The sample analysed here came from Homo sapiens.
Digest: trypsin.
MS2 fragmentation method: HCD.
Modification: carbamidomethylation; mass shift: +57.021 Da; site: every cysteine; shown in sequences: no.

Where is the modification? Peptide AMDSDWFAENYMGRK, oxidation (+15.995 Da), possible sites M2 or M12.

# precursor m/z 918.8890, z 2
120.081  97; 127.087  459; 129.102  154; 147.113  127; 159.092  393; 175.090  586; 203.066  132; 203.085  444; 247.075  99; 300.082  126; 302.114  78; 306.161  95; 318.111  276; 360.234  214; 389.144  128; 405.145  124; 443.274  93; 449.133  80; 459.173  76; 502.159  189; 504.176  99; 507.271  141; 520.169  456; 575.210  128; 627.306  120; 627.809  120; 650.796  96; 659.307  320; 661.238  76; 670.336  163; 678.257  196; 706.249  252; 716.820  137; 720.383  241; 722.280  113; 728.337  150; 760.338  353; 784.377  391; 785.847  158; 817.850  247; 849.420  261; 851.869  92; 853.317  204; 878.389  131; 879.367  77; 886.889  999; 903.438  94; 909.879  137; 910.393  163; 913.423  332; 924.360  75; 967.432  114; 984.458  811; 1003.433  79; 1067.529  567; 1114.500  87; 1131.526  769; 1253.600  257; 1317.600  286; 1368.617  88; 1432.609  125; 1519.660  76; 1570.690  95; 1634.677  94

The residue carrying it is M12: AMDSDWFAENYM[+15.9949]GRK. The fragment evidence, b5 at 520.169, y8 at 984.458 and y9 at 1131.526, agrees with M12 but not with M2.

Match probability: 0.99
Fragment matches:
886.889  prec-CH4SO 2+
984.458  y8
1131.526  y9
175.090  a2
1067.529  y9-CH4SO
520.169  b5
203.085  b2
159.092  imm(W)
784.377  y6
760.338  y12 2+
913.423  y7
659.307  y10 2+
1317.600  y10
318.111  b3
849.420  y7-CH4SO
1253.600  y10-CH4SO
706.249  b6
817.850  y13 2+
720.383  y6-CH4SO
360.234  y3
853.317  b7
678.257  a6
502.159  b5-H2O
670.336  y5
785.847  y13-CH4SO 2+
129.102  y1-H2O
728.337  y12-CH4SO 2+
507.271  y4
716.820  y11 2+
909.879  prec-H2O 2+
203.066  DS internal
389.144  SDW internal
147.113  y1
405.145  b4
627.306  y10-CH4SO 2+
627.809  y10-CH4SO 2+ isotope
967.432  y8-NH3
504.176  DSDW internal
247.075  MD internal
120.081  imm(F)
650.796  y10-NH3 2+
1570.690  y13-CH4SO
1634.677  y13
443.274  y4-CH4SO
1114.500  y9-NH3
449.133  MDSD internal
302.114  DW internal
1519.660  y12
924.360  b8